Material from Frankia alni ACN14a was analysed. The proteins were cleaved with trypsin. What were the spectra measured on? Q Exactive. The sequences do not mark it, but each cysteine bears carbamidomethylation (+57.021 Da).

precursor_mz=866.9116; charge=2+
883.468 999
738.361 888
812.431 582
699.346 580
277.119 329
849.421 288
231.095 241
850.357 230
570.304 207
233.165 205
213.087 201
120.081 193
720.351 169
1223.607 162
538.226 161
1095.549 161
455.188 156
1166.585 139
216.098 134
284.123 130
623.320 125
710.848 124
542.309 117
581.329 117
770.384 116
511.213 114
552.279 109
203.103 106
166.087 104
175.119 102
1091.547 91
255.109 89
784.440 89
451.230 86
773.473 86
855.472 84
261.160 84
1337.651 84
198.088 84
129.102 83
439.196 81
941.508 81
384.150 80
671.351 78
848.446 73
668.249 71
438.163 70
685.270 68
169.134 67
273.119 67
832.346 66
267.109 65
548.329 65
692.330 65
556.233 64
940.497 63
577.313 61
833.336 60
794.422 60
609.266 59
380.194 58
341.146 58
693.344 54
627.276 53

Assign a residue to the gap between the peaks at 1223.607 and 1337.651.
That is a gap of 114.044, so it matches asparagine (N) (residue mass 114.043).

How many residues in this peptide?
It contains 16 residues.

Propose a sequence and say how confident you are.
FITAHEIAPDAGNTEF
Estimated confidence: secure, 99%
Not ruled out: -

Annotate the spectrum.
120.081 Imm-F
166.087 y1+
198.088 NT-H2O internal
213.087 PD internal
216.098 NT internal
233.165 a2+
255.109 GNT-H2O internal
261.160 b2+
267.109 HE internal
273.119 GNT internal
277.119 y2-H2O+
284.123 APD internal
341.146 PDAG internal
380.194 HEI internal
439.196 TAHE internal
451.230 AHEI internal
455.188 PDAGN internal
542.309 a5+
556.233 PDAGNT internal
570.304 b5+
671.351 a6+
699.346 b6+
710.848 b14-H2O++
784.440 a7+
794.422 b7-H2O+
812.431 b7+
832.346 y8-H2O+
833.336 y8-NH3+
850.357 y8+
855.472 a8+
883.468 b8+
1095.549 b10+
1166.585 b11+
1223.607 b12+
1337.651 b13+

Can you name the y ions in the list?
y1 and y8.

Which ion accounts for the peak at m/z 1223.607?
You are looking at b12+ at m/z 1223.607, which corresponds to the first 12 residues (FITAHEIAPDAG), charge 1+.